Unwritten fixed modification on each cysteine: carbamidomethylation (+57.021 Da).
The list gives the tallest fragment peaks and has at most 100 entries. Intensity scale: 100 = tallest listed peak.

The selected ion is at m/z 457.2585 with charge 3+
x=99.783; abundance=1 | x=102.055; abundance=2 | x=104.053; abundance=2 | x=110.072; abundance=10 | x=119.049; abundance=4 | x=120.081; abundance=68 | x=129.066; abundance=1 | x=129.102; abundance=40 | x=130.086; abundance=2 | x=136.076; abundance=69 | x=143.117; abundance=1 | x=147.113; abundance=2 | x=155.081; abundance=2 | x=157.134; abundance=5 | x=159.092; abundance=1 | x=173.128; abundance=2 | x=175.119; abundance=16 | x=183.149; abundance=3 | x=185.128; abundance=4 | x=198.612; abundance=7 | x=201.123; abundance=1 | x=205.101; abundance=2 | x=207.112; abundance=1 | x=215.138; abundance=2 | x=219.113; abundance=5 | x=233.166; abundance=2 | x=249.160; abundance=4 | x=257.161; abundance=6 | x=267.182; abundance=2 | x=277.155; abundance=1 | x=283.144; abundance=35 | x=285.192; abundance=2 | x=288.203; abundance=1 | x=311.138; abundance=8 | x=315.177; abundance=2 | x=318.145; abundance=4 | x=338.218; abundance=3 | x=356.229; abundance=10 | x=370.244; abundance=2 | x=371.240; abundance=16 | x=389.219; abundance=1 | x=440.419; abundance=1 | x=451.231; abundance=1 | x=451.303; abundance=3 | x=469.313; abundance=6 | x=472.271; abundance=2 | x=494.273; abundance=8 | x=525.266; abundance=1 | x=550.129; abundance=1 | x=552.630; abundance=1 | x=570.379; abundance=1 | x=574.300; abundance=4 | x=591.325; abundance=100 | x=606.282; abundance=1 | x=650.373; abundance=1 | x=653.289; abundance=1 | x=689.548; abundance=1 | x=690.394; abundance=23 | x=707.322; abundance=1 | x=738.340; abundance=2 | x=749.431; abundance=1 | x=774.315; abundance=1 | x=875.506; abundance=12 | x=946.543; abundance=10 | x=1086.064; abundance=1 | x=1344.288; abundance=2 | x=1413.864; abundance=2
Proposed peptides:
1) FYLAGKVPGYVR	near certain, 99%
Calculated monoisotopic mass: 1368.7554 Da
Mass error: -1.3 ppm
Share of listed intensity explained: 72%
Bond coverage: 7 of 11
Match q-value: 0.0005
Protein match: Phosphatidylinositol transfer protein (A0A3Q0KMP2)
Taxon: Schistosoma mansoni
Observed mass: 1368.754 Da
Residues whose order the peaks leave open: F1-Y2, G5-K6, G9-V11
Fragment ions: immonium F at 120.081; int. AG at 129.066; immonium Y at 136.076; int. PG at 155.081; int. LA-CO at 157.134; y_1 at 175.119; int. LA at 185.128; int. YL-CO at 249.160; y_2-NH3 at 257.161; int. YL at 277.155; a_2 at 283.144; int. GKV at 285.192; b_2 at 311.138; int. PGY at 318.145; int. AGKV at 356.229; int. LAGK at 370.244; y_4 at 494.273; y_5-NH3 at 574.300; y_5 at 591.325; y_6 at 690.394; y_8 at 875.506; y_9 at 946.543

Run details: The sample material stems from Schistosoma mansoni. Sample conditions: material: esophageal fragment; time: adult, 45 days after mouse infection. Protein cleavage by trypsin.